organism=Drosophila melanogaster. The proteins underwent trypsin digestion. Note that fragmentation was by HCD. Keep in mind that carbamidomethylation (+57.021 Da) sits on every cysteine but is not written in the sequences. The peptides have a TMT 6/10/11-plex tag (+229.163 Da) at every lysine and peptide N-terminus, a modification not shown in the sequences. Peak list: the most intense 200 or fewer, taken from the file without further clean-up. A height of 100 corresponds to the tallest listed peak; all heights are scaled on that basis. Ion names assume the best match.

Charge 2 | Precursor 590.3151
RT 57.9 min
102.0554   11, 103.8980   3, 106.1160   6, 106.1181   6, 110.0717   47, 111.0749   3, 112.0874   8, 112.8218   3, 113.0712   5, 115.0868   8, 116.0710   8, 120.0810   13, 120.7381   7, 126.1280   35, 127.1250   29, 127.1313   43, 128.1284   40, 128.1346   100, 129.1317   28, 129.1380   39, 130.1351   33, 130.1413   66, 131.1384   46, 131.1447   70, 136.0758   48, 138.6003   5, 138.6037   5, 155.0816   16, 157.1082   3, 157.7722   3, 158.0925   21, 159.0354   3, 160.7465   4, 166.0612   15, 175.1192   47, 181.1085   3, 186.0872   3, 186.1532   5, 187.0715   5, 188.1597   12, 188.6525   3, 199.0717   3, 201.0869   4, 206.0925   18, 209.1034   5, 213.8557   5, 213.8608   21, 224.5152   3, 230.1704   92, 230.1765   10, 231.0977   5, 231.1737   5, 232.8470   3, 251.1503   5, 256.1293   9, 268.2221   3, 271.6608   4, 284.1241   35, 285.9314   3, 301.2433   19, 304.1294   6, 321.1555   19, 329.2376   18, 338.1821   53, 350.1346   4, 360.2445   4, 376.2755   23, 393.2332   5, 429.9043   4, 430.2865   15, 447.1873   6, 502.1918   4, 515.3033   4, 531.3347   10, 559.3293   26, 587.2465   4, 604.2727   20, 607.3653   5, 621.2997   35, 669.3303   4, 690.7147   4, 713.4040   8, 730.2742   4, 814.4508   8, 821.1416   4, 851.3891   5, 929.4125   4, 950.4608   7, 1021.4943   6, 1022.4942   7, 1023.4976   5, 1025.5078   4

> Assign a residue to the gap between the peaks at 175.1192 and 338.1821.
Taking the difference yields 163.0629, in agreement with tyrosine (Y), residue mass 163.0633.

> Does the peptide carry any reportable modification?
Modifications to report: none.

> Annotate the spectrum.
ion	m/z
y1	175.1192
y2	338.1821
y5	621.2997
y7	851.3891
b1	329.2376
b2	430.2865
b3	559.3293
b5	713.4040
y1-H2O	157.1082
y1-NH3	158.0925
y2-NH3	321.1555
y5-NH3	604.2727
a1	301.2433
a3	531.3347
int EPG	284.1241
int GEY	350.1346
int PGEY	447.1873
imm. E	102.0554
imm. R-NH3	112.0874
imm. Y	136.0758
whole tag	230.1704
tag reporter	126.1280
tag reporter	127.1250
tag reporter	127.1313
tag reporter	128.1284
tag reporter	128.1346
tag reporter	129.1317
tag reporter	129.1380
tag reporter	130.1351
tag reporter	130.1413
tag reporter	131.1384
tag reporter	131.1447
whole tag isotope	231.1737

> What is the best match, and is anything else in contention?
VTEPGEYR (high)

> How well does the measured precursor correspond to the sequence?
Theoretical m/z 590.3140; mass error +1.9 ppm.

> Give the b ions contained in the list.
b1, b2, b3 and b5.